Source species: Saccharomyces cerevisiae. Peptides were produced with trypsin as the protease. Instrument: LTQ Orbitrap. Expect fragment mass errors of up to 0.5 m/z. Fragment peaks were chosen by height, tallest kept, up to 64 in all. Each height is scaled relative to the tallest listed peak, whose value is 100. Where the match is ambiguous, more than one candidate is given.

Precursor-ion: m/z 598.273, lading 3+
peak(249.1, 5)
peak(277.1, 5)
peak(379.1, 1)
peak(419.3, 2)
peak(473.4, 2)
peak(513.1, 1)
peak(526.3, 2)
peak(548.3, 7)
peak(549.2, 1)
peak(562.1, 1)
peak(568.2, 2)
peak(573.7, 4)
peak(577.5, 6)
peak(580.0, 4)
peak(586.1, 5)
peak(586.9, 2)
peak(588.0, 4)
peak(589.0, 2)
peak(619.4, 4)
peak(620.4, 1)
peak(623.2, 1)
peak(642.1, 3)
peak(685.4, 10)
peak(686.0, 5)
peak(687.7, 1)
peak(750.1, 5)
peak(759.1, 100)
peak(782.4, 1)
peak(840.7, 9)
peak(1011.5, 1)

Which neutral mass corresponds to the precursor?
(m/z − 1.00728) × 3 = 1791.797 Da.

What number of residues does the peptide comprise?
14 residues in total.

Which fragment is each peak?
548.3 y4, 619.4 y5 +A, 577.5 y9^2, 642.1 y10^2 +E, 685.4 y11^2 +S, 759.1 y12^2 +F, 840.7 y13^2 +Y, 277.1 b2 +IY, 1011.5 b8, 588.0 b9^2 +Y, 750.1 y12-H2O^2, 249.1 a2, 549.2 y4+i, 620.4 y5+i

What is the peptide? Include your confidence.
- IYFSEENKYAEEDR (very high, 99%)

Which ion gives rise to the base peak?
Ion y12^2 is the peak at m/z 759.1: the last 12 residues (FSEENKYAEEDR), charge 2+.